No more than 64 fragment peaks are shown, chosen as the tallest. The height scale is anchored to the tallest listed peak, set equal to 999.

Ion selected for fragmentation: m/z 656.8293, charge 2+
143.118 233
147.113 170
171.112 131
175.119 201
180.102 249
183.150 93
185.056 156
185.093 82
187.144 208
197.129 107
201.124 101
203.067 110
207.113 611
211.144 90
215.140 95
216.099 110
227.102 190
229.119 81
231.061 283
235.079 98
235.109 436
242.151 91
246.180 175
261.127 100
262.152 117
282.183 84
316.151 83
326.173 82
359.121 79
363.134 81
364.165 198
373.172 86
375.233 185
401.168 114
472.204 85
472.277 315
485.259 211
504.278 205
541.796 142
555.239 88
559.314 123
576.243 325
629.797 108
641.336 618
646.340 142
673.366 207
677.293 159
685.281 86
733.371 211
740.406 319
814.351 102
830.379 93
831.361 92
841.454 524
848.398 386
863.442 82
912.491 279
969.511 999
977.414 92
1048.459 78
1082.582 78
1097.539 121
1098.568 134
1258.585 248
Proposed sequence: N[+0.9840]DIGATVHELSR (high)
Molecular formula: C54H89N17O21 | Calculated mass: 1311.6419 Da | Precursor mass error: +1.6 ppm | Share of listed intensity explained: 40% | Cleavages seen: 10 of 11 | Protein: Phenylalanine-4-hydroxylase (Pah, P04176) | Location: 100-111 | Protein's organism: Rattus norvegicus | Observed mass: 1311.644 Da
Peak assignments: y1 (175.12) | a2 (203.07) | b2 (231.06) | int(IGA) (242.15) | y2 (262.15) | a3 (316.15) | a4 (373.17) | y3 (375.23) | b4 (401.17) | b5 (472.20) | y9++ (485.26) | y4 (504.28) | y10++ (541.80) | b6-H2O (555.24) | y5 (641.34) | y6 (740.41) | y7 (841.45) | y8 (912.49) | y9 (969.51)

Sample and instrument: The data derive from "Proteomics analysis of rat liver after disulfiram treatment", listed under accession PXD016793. The sample originates from Rattus norvegicus. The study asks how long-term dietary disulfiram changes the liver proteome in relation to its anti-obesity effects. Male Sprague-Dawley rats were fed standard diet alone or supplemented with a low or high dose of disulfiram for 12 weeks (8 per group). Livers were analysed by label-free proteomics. Proteins were subjected to digestion with trypsin. Fragment spectra were generated by HCD and measured on Q Exactive.